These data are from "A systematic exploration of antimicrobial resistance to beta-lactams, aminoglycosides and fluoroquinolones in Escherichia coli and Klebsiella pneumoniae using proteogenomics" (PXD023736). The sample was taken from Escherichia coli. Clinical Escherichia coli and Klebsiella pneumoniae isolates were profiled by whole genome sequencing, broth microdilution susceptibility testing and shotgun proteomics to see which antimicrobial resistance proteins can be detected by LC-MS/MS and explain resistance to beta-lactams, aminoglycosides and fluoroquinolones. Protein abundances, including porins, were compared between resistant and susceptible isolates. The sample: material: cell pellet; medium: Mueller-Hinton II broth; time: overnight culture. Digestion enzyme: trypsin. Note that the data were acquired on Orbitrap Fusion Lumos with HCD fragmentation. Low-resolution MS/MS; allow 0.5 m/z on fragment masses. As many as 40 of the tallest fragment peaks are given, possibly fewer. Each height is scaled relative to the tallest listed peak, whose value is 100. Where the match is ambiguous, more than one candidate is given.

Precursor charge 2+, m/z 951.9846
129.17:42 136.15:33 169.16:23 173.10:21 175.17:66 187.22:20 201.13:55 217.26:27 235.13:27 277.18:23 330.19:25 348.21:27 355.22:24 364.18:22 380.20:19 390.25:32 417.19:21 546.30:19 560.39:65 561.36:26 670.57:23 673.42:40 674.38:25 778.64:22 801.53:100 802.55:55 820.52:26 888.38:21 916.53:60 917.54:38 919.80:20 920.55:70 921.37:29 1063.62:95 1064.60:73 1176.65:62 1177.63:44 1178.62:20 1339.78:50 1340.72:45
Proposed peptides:
#1 AEM(ox)SEYLFDKLGLSKR	high
Molecular formula: C84H135N21O27S
Calculated mass: 1901.9557 Da
Precursor mass error: -0.6 ppm
Matched intensity: 71%
Bonds covered: 11 of 15
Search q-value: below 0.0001
Source protein: Integration host factor subunit alpha (ihfA, P0A6X9)
Taxon: Escherichia coli
Peak labels:
129.17 42 n/a
136.15 33 imm(Y)
169.16 23 n/a
173.10 21 a(2)
175.17 66 y(1)
187.22 20 n/a
201.13 55 b(2)
217.26 27 n/a
235.13 27 n/a
277.18 23 n/a
330.19 25 b(3)-H2O
348.21 27 b(3)
355.22 24 n/a
364.18 22 n/a
380.20 19 n/a
390.25 32 y(3)
417.19 21 b(4)-H2O
546.30 19 b(5)-H2O
560.39 65 y(5)
561.36 26 y(5) isotope
670.57 23 y(11)++
673.42 40 y(6)
674.38 25 n/a
778.64 22 y(13)++
801.53 100 y(7)
802.55 55 y(7) isotope
820.52 26 n/a
888.38 21 n/a
916.53 60 y(8)
917.54 38 y(8) isotope
919.80 20 n/a
920.55 70 n/a
921.37 29 n/a
1063.62 95 y(9)
1064.60 73 y(9) isotope
1176.65 62 y(10)
1177.63 44 y(10) isotope
1178.62 20 n/a
1339.78 50 y(11)
1340.72 45 y(11) isotope